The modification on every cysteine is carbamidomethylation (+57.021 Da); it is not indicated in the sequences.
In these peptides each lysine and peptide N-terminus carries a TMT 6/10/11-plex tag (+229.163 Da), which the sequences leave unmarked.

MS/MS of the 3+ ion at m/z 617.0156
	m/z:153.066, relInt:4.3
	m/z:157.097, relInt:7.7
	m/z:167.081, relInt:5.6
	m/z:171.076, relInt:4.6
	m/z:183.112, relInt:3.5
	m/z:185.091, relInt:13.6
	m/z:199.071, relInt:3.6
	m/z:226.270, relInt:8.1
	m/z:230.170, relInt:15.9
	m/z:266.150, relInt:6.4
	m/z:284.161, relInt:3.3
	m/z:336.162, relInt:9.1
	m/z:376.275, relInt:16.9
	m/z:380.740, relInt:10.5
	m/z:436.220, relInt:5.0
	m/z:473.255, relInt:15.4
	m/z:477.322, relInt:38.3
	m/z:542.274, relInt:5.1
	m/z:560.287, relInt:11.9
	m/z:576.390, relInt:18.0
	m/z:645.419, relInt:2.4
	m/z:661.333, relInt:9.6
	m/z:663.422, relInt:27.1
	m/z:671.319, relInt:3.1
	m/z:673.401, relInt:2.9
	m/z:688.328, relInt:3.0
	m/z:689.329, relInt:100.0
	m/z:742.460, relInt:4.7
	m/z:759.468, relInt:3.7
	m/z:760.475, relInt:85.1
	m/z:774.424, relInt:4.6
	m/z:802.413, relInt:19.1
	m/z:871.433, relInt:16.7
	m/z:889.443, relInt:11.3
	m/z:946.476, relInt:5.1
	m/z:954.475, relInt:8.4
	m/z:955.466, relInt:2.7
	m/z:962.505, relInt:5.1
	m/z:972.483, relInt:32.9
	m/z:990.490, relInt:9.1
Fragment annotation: {"376.275": "y1+", "477.322": "y2+", "576.390": "y3+", "663.422": "y4+", "760.475": "y5+", "380.740": "y5++", "473.255": "b3+", "560.287": "b4+", "689.329": "b5+", "802.413": "b6+", "889.443": "b7+", "990.490": "b8+", "742.460": "y5-H2O+", "542.274": "b4-H2O+", "671.319": "b5-H2O+", "871.433": "b7-H2O+", "972.483": "b8-H2O+", "661.333": "a5+", "157.097": "internal-PS-CO", "167.081": "internal-PS-H2O", "185.091": "internal-PS", "266.150": "internal-VPS-H2O", "284.161": "internal-VPS", "230.170": "whole tag"}
Candidate: GADSELSTVPSVTK 99%
Modifications: only the fixed ones; Elemental formula: C74[13C]8H139N17[15N]2O28; Calculated mass: 1848.0246 Da; Mass error: +0.2 ppm; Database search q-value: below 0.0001; Precursor neutral mass: 1848.025 Da; Order taken from the database: G1-D3

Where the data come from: Source organism: Homo sapiens. The peptides come from proteins digested with trypsin. Spectra were recorded on Orbitrap Fusion using HCD fragmentation.